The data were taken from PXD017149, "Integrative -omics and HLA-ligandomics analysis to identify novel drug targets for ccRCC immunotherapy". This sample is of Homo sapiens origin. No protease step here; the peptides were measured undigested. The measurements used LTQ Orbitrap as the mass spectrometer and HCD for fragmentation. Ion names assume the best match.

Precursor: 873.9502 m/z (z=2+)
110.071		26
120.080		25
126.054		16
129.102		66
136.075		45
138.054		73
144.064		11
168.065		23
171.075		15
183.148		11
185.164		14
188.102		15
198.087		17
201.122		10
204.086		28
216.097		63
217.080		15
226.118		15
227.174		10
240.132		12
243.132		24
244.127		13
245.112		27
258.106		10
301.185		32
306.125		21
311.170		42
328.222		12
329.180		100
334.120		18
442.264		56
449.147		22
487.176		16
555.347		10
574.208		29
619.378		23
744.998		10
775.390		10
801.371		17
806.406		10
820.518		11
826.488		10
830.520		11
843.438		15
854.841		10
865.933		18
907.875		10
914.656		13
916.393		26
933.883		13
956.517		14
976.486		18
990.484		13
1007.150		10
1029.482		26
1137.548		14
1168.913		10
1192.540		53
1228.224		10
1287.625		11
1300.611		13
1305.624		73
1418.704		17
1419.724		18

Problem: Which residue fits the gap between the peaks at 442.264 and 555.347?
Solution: The interval measures 113.083 and matches leucine or isoleucine (L/I), residue mass 113.084.

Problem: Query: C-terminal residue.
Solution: Aspartate (D).

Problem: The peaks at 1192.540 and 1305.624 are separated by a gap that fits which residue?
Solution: The observed gap, 113.084, agrees with the residue mass of leucine or isoleucine (L/I), 113.084.

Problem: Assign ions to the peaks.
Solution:
487.18 → y4
574.21 → y5
801.37 → y7
916.39 → y8
1029.48 → y9
1192.54 → y10
1305.62 → y11
1418.70 → y12
216.10 → b2
329.18 → b3
442.26 → b4
555.35 → b5
1287.63 → y11-H2O
198.09 → b2-H2O
311.17 → b3-H2O
188.10 → a2
301.19 → a3
217.08 → internal-SE
227.17 → internal-LI
244.13 → internal-DK
328.22 → internal-TLI
110.07 → immonium H
136.08 → immonium Y

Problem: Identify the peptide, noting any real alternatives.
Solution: NTLIIYLDKVSHSED
Confidence: firm

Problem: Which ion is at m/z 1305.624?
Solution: The peak at m/z 1305.624 comes from y11, that is, the last 11 residues (IYLDKVSHSED), charge 1+.

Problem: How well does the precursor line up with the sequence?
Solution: The mass error is +1.3 ppm, as the calculated m/z is 873.9491.

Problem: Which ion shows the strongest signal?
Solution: It is b3 at m/z 329.180: the first 3 residues (NTL), charge 1+.

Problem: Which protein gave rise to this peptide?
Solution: Complement C3 (C3, P01024), residues 1442 to 1456.